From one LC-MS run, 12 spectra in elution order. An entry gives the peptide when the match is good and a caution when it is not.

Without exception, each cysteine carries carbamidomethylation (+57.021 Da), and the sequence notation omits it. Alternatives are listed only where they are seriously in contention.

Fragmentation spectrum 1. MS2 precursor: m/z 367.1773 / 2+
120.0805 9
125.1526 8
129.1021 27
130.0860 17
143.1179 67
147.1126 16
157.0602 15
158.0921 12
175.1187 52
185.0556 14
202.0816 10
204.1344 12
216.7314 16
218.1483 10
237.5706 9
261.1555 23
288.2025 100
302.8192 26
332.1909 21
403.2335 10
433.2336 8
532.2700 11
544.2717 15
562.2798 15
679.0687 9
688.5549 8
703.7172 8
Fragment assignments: y1-H2O 129.10; y1-NH3 130.09; y1 147.11; b2-NH3 185.06; b2 202.08; y5 532.27
Candidate: SNVNGDK (0.75)

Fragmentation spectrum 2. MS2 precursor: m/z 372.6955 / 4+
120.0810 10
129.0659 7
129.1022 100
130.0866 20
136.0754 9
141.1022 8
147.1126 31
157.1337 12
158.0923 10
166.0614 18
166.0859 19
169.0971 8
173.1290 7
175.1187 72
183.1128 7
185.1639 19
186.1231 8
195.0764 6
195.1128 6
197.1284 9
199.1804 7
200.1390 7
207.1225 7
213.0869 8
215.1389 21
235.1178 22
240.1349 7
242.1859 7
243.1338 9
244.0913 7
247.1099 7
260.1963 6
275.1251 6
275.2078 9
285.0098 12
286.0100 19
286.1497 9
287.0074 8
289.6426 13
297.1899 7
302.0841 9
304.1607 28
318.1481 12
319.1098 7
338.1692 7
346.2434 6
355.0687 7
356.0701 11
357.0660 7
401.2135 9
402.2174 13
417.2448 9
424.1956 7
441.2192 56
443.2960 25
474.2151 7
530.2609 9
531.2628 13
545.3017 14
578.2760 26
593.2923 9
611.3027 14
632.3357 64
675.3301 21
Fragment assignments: y1-NH3 158.09; y1 175.12; y2-H2O 286.15; y4²⁺ 289.64; y2 304.16; y5²⁺ 338.17; y3-NH3 424.20; y3 441.22; y4 578.28; b5-H2O 611.30; y5 675.33
Candidate: EEIKELAPHHER (0.90)

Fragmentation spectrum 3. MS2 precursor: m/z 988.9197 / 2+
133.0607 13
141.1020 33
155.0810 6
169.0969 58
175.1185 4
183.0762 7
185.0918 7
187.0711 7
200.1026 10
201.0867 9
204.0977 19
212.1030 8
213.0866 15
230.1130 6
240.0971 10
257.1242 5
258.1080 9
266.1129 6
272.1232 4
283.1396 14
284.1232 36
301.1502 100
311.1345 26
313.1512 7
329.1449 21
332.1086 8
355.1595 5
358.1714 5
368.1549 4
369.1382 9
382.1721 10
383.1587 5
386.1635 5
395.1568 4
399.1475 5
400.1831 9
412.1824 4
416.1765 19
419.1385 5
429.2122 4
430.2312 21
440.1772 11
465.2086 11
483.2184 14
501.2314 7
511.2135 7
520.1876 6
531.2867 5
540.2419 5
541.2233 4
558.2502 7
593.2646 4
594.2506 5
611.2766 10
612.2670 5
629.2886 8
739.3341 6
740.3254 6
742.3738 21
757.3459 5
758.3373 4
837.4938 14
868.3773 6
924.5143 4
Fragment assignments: y1 133.06; internal PA-CO 141.10; internal PA 169.10; b2-H2O 183.08; internal DP-CO 185.09; y2-NH3 187.07; internal AQ 200.10; b2 201.09; y2 204.10; internal TQ-H2O 212.10; internal DP 213.09; internal TQ 230.11; internal QE-H2O 240.10; internal QQ 257.12; internal QE 258.11; internal EAA 272.12; y3-H2O 283.14; y3-NH3 284.12; y3 301.15; b3-H2O 311.13; b3 329.14; internal SED 332.11; internal TQQ 358.17; internal QQE-H2O 368.15; b4-H2O 382.17; b4-NH3 383.16; internal QQE 386.16; y4-NH3 399.15; b4 400.18; y4 416.18; internal SSED 419.14; internal QATQ 429.21; b5-H2O 483.22; b5 501.23; b6-H2O 611.28; b6-NH3 612.27; b6 629.29; b7-H2O 739.33; b7-NH3 740.33; b7 757.35; b8-H2O 868.38
Candidate: EAQATQQEAAETSSEDPAN (0.99)

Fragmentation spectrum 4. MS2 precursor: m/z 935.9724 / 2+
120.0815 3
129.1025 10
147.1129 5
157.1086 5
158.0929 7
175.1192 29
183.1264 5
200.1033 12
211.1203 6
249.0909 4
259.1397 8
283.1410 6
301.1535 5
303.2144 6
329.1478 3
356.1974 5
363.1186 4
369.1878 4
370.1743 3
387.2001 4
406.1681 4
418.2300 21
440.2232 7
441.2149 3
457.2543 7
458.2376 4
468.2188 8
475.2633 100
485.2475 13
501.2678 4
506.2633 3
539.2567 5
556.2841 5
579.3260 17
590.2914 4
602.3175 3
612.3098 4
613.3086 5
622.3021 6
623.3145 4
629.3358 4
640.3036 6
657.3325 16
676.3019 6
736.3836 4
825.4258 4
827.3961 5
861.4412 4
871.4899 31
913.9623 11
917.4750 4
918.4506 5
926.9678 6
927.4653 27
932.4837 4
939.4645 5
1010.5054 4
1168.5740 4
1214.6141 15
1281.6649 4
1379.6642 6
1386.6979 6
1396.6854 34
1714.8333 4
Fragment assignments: y1-H2O 157.11; y1-NH3 158.09; y1 175.12; internal AQ 200.10; b2-NH3 211.12; y2-NH3 259.14; internal PAN 283.14; internal AQT 301.15; internal AQE 329.15; y3-NH3 387.20; y4-H2O 457.25; y4-NH3 458.24; b4-NH3 468.22; y4 475.26; b4 485.25; b5-NH3 539.26; b5 556.28; y5 590.29; a6 629.34; b6-NH3 640.30; b6 657.33; b8 825.43; y8 861.44; precursor-H2O²⁺ 926.97; precursor-NH3²⁺ 927.47; y9 932.48; b9 939.46; b10 1010.51; b12 1168.57; y12 1214.61; b13 1281.66; b14-NH3 1379.66; y14 1386.70; b14 1396.69; y17 1714.83
Candidate: RAQEATPANASALDAQTR (0.99)

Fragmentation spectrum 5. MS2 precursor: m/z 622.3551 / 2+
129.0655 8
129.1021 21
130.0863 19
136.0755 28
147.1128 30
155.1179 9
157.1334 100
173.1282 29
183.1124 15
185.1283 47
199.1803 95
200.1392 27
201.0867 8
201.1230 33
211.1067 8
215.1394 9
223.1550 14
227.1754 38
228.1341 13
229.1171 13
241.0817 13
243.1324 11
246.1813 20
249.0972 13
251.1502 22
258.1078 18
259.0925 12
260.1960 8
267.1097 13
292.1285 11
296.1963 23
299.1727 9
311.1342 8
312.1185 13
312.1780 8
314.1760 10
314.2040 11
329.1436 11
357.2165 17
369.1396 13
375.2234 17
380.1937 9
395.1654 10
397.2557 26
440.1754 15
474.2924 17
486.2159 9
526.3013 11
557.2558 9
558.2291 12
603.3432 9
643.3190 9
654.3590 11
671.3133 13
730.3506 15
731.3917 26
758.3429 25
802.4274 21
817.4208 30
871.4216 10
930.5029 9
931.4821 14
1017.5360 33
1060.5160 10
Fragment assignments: y1-H2O 129.10; y1-NH3 130.09; imm Y 136.08; y1 147.11; a2 199.18; b2 227.18; y2 260.20; b3-H2O 296.20; b3 314.20; internal EHI 380.19; internal QEH 395.17; y3 397.26; y4 526.30; internal YQEH 558.23; y5 654.36; y6 817.42; y7 930.50; y8 1017.54
Candidate: LLSLYQEHIK (0.99)
Likely also present: ALEEAGAEVEVK, charge 2, m/z 622.82; its peaks: b2 185.13; y2 246.18; y3 375.22; y4 474.29; y7 731.39; y8 802.43; y10 1060.52

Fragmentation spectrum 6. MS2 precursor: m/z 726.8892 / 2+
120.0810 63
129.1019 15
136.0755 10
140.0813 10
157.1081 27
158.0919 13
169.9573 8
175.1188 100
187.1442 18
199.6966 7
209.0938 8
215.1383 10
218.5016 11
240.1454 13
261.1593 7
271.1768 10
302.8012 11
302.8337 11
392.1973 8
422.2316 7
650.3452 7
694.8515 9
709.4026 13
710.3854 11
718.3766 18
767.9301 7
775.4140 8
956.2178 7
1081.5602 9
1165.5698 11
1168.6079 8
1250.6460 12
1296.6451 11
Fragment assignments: imm F 120.08; y1-H2O 157.11; y1-NH3 158.09; y1 175.12; internal FI 261.16; y2-NH3 271.18; precursor-NH3²⁺ 718.38; y10 1081.56; b11 1165.57; y11 1168.61; y12 1296.65
Candidate: RQSFGQVSGAFIR (0.90)

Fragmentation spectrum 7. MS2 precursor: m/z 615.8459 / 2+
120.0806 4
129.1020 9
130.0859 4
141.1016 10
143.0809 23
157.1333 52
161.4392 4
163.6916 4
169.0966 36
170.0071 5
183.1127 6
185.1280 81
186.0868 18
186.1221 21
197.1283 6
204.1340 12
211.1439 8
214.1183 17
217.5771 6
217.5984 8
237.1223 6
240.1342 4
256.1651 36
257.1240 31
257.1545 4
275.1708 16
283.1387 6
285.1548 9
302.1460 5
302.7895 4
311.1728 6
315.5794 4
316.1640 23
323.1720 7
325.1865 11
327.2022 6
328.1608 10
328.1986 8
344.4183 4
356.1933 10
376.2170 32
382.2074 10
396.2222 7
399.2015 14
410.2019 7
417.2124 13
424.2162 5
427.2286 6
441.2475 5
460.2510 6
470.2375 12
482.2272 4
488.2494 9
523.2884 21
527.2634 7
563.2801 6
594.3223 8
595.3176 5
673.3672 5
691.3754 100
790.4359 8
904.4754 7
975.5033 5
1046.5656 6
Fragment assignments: imm F 120.08; y1-H2O 129.10; y1-NH3 130.09; internal PA-CO 141.10; internal AA 143.08; a2 157.13; internal PA 169.10; b2 185.13; internal AN 186.09; y2-H2O 186.12; internal VP 197.13; y2 204.13; internal NV 214.12; b3 256.17; internal AAN 257.12; y3 275.17; internal ANV 285.15; internal NVP 311.17; internal PAF 316.16; b4 327.20; internal AAAN 328.16; internal AANV 356.19; y4 376.22; internal ANVP 382.21; internal PAFT 417.21; b5-NH3 424.22; b5 441.25; internal PAFTA 488.25; y5 523.29; y6 594.32; y7-H2O 673.37; y7 691.38; y8 790.44; y11 1046.57
Candidate: IAAANVPAFTAGK (0.99)

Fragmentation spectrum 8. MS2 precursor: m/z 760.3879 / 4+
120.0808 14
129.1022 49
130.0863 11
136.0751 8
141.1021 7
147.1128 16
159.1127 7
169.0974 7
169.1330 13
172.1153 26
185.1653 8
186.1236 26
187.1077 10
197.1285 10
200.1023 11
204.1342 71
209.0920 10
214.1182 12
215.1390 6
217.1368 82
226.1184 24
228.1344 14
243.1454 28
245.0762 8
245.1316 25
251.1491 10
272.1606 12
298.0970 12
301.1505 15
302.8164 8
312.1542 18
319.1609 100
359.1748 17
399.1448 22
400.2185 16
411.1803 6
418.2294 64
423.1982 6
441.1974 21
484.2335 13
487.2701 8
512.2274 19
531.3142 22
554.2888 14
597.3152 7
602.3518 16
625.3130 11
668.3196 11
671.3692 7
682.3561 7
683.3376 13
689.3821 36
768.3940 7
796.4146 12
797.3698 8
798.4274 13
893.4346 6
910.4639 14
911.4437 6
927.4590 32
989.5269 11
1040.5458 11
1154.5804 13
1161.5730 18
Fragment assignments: imm F 120.08; imm Y 136.08; a2 217.14; b2 245.13; b6 768.39; y7 927.46; y8 1040.55
Candidate: MILWSHRPSLHFACVYIGFEQYKR (0.60); else TIITSLESEQHSIKYFTLQEENDGKK (0.15)

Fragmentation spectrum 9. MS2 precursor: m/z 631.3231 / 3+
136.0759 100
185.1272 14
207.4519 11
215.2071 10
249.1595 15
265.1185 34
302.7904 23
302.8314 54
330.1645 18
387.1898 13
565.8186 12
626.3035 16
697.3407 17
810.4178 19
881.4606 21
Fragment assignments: imm Y 136.08; internal IA 185.13; a2 265.12; internal ITD 330.16; y5 626.30; y6 697.34; y7 810.42; y8 881.46
Candidate: EYYITDIIALAHQEGR (0.90)

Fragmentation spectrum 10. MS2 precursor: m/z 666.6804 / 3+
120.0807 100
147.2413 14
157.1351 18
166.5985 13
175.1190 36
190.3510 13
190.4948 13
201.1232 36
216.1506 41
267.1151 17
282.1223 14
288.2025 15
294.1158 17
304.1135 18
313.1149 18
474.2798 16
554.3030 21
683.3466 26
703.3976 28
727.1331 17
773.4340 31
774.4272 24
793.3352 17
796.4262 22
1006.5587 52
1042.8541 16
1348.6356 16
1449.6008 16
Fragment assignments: imm F 120.08; y1 175.12; internal VT 201.12; y2 288.20; internal TDS 304.11; b3-NH3 313.11; y4 554.30; y5 683.35; y6 796.43; y8 1006.56
Candidate: QSNVTDSLFPLLEHELR (0.90)

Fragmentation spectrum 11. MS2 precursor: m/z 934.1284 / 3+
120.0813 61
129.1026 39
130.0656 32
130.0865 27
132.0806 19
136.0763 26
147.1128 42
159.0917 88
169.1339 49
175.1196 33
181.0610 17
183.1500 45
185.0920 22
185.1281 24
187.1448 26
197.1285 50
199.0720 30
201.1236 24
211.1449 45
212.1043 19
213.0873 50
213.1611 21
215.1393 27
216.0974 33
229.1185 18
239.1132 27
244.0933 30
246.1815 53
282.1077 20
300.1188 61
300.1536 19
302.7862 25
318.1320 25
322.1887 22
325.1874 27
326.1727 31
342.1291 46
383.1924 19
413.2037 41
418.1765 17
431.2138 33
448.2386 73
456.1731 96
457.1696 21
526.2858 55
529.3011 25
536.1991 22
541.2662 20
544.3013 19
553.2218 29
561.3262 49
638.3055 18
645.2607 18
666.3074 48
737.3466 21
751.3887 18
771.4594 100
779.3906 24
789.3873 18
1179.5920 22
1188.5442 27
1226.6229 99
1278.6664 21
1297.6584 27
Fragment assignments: y1-H2O 129.10; y1-NH3 130.09; y1 147.11; imm W 159.09; b2-H2O 199.07; internal SGA 216.10; y2 246.18; b3-H2O 300.12; b3 318.13; internal NPI 325.19; internal PDE 342.13; b4-H2O 413.20; b4 431.21; y4 448.24; internal PDEN 456.17; b5-H2O 526.29; b5 544.30; internal PDENP 553.22; y5 561.33; internal PDENPI 666.31; y7 771.46; b11 1188.54; y11 1226.62; y12 1297.66
Candidate: ESTLIDQWSGAMAIAPDENPIISDVK (0.90)

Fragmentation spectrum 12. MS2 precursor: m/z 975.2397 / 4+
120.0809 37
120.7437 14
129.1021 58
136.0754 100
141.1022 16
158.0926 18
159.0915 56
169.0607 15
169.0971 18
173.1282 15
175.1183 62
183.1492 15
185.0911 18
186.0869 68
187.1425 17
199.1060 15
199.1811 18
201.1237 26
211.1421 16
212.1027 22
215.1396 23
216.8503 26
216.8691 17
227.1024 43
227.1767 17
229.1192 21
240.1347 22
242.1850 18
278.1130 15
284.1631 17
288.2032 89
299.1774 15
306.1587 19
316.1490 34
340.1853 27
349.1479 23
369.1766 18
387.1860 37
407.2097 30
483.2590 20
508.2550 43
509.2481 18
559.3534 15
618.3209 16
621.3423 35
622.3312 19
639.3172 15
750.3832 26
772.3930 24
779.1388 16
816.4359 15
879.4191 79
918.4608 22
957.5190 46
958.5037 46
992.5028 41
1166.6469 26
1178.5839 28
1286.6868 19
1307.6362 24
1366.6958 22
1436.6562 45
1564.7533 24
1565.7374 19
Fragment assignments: imm Y 136.08; internal PA-CO 141.10; a2 158.09; imm W 159.09; b2-NH3 169.06; internal PA 169.10; internal VT-CO 173.13; y1 175.12; b2 186.09; internal TI-CO 187.14; internal PE-CO 199.11; internal IL-CO 199.18; internal VT 201.12; internal NP 212.10; internal TI 215.14; internal PE 227.10; internal IL 227.18; internal LK 242.19; internal NY 278.11; y2 306.16; internal PEL 340.19; b3 349.15; internal KEE-H2O 369.18; internal KEE 387.19; y3 407.21; y4 508.26; y5 621.34; y6 750.38; y7 879.42; y8 992.50; y9 1178.58; y10 1307.64; y11 1436.66; y12 1564.75
Candidate: ANYSNPPAHGASVVTTILSNPELKEEWIEELTTMR (0.90)

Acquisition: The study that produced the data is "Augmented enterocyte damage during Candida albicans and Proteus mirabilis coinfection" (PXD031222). Species in the dataset: Candida albicans and Proteus mirabilis HI4320. Experimental condition: strain: HI4320; medium: KBM cell culture medium; treatment: none (unconditioned medium); time: 5 h. Proteolysis: trypsin. Instrument of acquisition: Q Exactive HF.